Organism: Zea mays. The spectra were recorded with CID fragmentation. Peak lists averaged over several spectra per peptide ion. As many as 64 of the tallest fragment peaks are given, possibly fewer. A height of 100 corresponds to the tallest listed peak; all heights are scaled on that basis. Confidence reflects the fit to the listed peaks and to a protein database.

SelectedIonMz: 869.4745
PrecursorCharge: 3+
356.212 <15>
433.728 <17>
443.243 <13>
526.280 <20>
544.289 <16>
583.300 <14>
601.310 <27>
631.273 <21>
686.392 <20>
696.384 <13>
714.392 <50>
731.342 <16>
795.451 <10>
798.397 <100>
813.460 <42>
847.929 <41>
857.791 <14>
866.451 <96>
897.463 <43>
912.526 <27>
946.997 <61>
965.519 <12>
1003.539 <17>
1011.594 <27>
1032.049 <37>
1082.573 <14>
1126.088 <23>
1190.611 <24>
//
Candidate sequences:
  LLESTGIVVVPGSGFGQVPGTWHIR, 0.90
Theoretical neutral mass: 2605.4017 Da
Residues whose order the peaks leave open: P11-Q17, P19-R25
Annotation: {"y7": 866.451, "y7(2+)": 433.728, "y8": 965.519, "y15(2+)": 798.397, "y16(2+)": 847.929, "y17(2+)": 897.463, "y18(2+)": 946.997, "y19(2+)": 1003.539, "y20(2+)": 1032.049, "y21(2+)": 1082.573, "y22(2+)": 1126.088, "y23(2+)": 1190.611, "b3": 356.212, "b4": 443.243, "b5": 544.289, "b6": 601.310, "b7": 714.392, "b8": 813.460, "b9": 912.526, "b10": 1011.594, "b5-H2O": 526.280, "b6-H2O": 583.300, "b7-H2O": 696.384, "b8-H2O": 795.451, "a7": 686.392}